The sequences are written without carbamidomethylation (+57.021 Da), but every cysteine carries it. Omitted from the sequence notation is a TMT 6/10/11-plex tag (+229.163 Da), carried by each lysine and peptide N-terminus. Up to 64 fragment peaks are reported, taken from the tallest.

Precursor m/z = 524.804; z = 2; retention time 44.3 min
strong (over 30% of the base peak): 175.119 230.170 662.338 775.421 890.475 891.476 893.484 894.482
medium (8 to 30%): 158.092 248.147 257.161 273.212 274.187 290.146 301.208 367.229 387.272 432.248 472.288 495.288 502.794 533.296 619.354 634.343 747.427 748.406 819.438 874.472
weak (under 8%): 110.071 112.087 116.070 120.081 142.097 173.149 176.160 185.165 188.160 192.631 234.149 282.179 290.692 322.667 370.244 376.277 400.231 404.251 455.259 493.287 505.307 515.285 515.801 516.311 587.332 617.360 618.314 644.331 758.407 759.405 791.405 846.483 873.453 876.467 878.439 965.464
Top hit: AMTELVR
Match probability: 0.99
Modifications: only the fixed ones
Elemental formula: C42[13C]4H82N11[15N]O13S
Monoisotopic mass: 1047.5950 Da
Backbone bonds with an ion: 6 of 6
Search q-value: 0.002
Precursor neutral mass: 1047.593 Da
Order not fixed by the main ion series: none
Matched peaks: 112.09 imm(R-NH3), 158.09 y1-NH3, 175.12 y1, 230.17 tag ion, 257.16 y2-NH3, 273.21 a1, 274.19 y2, 301.21 b1, 370.24 y3-NH3, 387.27 y3, 404.25 a2, 432.25 b2, 515.29 b3-H2O, 515.80 prec-H2O^2+, 516.31 y4, 533.30 b3, 617.36 y5, 634.34 a4, 644.33 b4-H2O, 662.34 b4, 747.43 a5, 748.41 y6, 775.42 b5

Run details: The study covers Homo sapiens and Mus musculus. Conditions of this sample: method: TMT isobaric labelling, high pH reversed-phase fractionation, nanoLC-MS/MS DDA; fraction: fraction 10. Enzyme used for proteolysis: trypsin. Ions fragmented via HCD.